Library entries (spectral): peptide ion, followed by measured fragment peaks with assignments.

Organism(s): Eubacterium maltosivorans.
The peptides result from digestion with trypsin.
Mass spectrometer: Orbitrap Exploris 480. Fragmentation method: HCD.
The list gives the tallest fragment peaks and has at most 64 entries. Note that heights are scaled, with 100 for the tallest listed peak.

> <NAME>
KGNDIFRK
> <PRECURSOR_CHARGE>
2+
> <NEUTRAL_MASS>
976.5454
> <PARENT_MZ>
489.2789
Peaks
101.107 5 "a1", 105.757 4
105.903 4, 129.102 52 "y1-H2O"
169.097 7 "b2-NH3", 200.140 8
355.730 5, 375.177 6
396.679 21, 398.168 8 "b4-NH3"
415.194 13 "b4", 416.225 9 "b7++"
416.718 21 "y7-NH3++", 425.232 66 "y7++"
450.209 4, 450.282 14 "y3"
472.255 10, 480.270 20 "prec-H2O++"
480.766 81 "prec-NH3++", 532.243 8
563.370 21 "y4", 678.394 14 "y5"
695.312 12, 721.355 20
749.340 7, 792.438 23 "y6"
814.142 5, 831.451 6 "b7"
832.436 8 "y7-NH3", 849.456 100 "y7"
Match confidence: confident, 99%

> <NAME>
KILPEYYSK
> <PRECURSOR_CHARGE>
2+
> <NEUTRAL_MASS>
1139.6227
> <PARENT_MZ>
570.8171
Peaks
129.102 100 "y1-H2O", 136.076 19 "imm(Y)"
197.164 34, 234.145 25 "y2"
294.184 17, 387.125 14
407.215 15, 466.863 14
786.360 77 "y6", 899.450 43 "y7"
900.469 22, 952.713 18
1012.539 19 "y8"
Match confidence: confident, 99%